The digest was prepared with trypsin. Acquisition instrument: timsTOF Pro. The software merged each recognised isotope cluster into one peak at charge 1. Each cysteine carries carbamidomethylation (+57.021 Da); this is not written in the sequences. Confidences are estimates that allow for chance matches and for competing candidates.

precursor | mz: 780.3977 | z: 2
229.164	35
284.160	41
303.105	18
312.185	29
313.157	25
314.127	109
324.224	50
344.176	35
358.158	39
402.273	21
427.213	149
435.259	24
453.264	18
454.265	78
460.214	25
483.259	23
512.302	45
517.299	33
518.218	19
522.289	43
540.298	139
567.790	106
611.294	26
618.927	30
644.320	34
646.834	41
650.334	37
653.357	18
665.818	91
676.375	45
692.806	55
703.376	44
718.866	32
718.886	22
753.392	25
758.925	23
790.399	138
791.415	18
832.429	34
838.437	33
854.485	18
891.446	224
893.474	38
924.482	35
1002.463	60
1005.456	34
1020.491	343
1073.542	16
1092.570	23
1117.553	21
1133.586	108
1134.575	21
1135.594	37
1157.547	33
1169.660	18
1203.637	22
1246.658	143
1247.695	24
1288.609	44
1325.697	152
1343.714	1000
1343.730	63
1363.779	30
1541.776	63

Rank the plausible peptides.
SEPLLETDTGDKVR, confident

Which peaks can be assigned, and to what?
402.273 is y3+, 517.299 is y4+, 790.399 is y7+, 891.446 is y8+, 1020.491 is y9+, 1133.586 is y10+, 1246.658 is y11+, 1343.714 is y12+, 314.127 is b3+, 427.213 is b4+, 540.298 is b5+, 1002.463 is y9-H2O+, 1325.697 is y12-H2O+, 522.289 is b5-H2O+, 512.302 is a5+, 324.224 is int PLL, 453.264 is int EPLL

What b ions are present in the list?
b3, b4 and b5.

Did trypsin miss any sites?
After K12; 1 in total.

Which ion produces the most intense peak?
m/z: 1343.714 | Ion: y12+ | Description: the last 12 residues (PLLETDTGDKVR), charge 1+